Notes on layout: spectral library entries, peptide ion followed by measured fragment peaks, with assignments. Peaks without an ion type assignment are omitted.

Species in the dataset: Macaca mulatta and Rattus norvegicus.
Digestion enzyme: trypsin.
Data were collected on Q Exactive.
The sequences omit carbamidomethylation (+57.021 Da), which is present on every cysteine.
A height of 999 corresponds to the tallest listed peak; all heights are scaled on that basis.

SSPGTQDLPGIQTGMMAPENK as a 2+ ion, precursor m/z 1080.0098
155.08=64 = internal-PG
227.10=25 = internal-PE
238.12=33 = internal-PGT-H2O
244.13=21 = a3
256.13=76 = internal-PGT
261.16=156 = y2
341.14=23 = internal-PEN
345.14=32 = internal-TQD
384.19=205 = internal-PGTQ
396.22=69 = internal-PGIQ
412.18=51 = b5-H2O
470.23=79 = y4-NH3
487.25=625 = y4
499.21=341 = internal-PGTQD
558.29=169 = y5
612.30=134 = internal-PGTQDL
689.33=90 = y6
768.35=58 = b8-H2O
786.36=75 = b8
877.39=98 = y8
978.43=100 = y9
992.97=32 = y19²⁺
1089.47=76 = y10-NH3
1106.50=145 = y10
1276.59=89 = y12
1355.64=51 = y13-H2O
1356.62=88 = y13-NH3
1373.65=999 = y13
1486.74=127 = y14
1601.75=31 = b16
1602.74=58 = b16 M+1
Conf.: secure

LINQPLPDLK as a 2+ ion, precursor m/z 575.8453
84.04=61 = Imm-Q-NH3
84.08=60 = Imm-K-NH3
86.10=999 = Imm-L/I
87.06=117 = Imm-N
101.07=53 = Imm-Q
129.10=137 = y1-H2O
130.09=25 = y1-NH3
147.11=119 = y1
183.15=34 = internal-PL-CO
199.18=880 = a2
211.14=71 = internal-PL
213.09=92 = internal-PD
227.17=329 = b2
228.13=31 = internal-IN
242.18=22 = y2-H2O
243.11=264 = internal-NQ
260.20=337 = y2
326.17=122 = internal-LPD
340.16=26 = internal-NQP
341.22=136 = b3
356.19=60 = internal-INQ
375.22=25 = y3
423.22=74 = internal-PLPD
453.24=25 = internal-INQP
454.27=56 = y4-H2O
469.27=29 = b4
472.27=883 = y4
536.31=96 = internal-PLPDL
585.36=73 = y5
682.41=901 = y6
792.45=72 = y7-H2O
793.44=142 = y7-NH3
907.48=67 = y8-NH3
924.51=314 = y8
Conf.: secure

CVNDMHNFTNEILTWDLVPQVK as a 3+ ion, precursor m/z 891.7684
215.14=33 = internal-LT
226.12=233 = internal-PQ
232.11=114 = a2
246.18=45 = y2
260.10=48 = b2
288.13=28 = internal-TW
302.11=33 = internal-WD
325.18=148 = internal-VPQ
403.16=96 = internal-TWD
471.29=999 = y4
516.25=35 = internal-LTWD
570.36=48 = y5
617.24=31 = b10²⁺
673.24=49 = b11-NH3²⁺
681.76=140 = b11²⁺
683.44=74 = y6
798.47=206 = y7
984.55=156 = y8
1085.60=162 = y9
1198.68=72 = y10
1362.51=171 = b11
1475.59=92 = b12
Conf.: secure

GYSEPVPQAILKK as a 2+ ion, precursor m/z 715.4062
102.06=208 = Imm-E
129.10=596 = y1-H2O
130.09=163 = y1-NH3
136.08=400 = Imm-Y
147.11=380 = y1
193.10=640 = a2
221.09=343 = b2
275.21=76 = y2
290.11=374 = b3-H2O
297.15=189 = internal-PQA
308.12=303 = b3
399.27=194 = y7²⁺
410.24=188 = internal-PQAI
419.15=193 = b4-H2O
523.32=212 = internal-PQAIL
651.41=120 = internal-PQAILK
797.52=999 = y7
993.64=933 = y9
1209.71=130 = y11
Conf.: secure